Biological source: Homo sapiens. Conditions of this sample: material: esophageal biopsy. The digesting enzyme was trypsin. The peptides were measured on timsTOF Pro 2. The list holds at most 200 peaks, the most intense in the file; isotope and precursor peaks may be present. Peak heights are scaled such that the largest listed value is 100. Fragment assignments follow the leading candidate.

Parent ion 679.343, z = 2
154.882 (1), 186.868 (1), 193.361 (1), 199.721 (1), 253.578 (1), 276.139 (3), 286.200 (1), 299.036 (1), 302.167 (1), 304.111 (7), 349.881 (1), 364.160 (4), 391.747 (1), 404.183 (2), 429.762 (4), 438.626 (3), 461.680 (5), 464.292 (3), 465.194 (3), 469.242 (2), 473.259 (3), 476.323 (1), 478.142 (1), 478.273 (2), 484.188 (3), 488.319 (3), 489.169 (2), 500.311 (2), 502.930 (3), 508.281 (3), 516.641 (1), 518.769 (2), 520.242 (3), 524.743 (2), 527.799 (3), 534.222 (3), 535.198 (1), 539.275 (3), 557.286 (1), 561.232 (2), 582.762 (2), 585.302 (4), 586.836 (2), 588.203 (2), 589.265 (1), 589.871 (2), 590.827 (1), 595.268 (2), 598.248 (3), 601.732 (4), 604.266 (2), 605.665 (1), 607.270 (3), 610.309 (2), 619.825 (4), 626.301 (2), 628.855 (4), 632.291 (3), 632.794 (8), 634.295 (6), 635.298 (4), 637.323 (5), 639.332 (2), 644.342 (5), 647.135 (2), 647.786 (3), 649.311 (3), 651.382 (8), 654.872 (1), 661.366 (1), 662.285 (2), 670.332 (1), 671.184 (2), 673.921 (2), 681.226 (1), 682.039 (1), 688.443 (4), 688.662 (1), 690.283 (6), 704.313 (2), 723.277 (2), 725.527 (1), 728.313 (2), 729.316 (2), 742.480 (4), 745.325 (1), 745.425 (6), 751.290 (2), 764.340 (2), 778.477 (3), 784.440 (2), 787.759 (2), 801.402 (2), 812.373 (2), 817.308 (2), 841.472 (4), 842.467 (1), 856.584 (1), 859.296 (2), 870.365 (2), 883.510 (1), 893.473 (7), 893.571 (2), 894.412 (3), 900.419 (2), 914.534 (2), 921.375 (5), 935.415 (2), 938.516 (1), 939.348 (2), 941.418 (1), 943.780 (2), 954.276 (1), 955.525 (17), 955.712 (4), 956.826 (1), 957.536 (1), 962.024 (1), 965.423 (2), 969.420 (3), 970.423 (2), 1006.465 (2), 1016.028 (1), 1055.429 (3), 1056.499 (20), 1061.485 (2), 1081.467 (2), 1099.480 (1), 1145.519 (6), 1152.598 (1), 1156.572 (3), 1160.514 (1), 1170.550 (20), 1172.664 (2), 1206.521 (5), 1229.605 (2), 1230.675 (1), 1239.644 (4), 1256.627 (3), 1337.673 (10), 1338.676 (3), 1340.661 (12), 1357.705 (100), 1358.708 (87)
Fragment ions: 488.32 = y4, 651.38 = y5 +Y, 893.47 = y7 +NQ, 1056.50 = y8 +M(diox), 585.30 = y9^2 +L, 1256.63 = y10 +S, 302.17 = b3 +TSL, 465.19 = b4 +M(diox), 870.37 = b7 +NQY, 969.42 = b8 +V, 520.24 = y8-NH3^2, 561.23 = b5-H2O, 690.28 = b6-NH3, 670.33 = prec-H2O^2, 970.42 = b8 isotope
First choice: TSLM(diox)NQYVNKK, probability 0.40
Precursor neutral mass: 1356.671 Da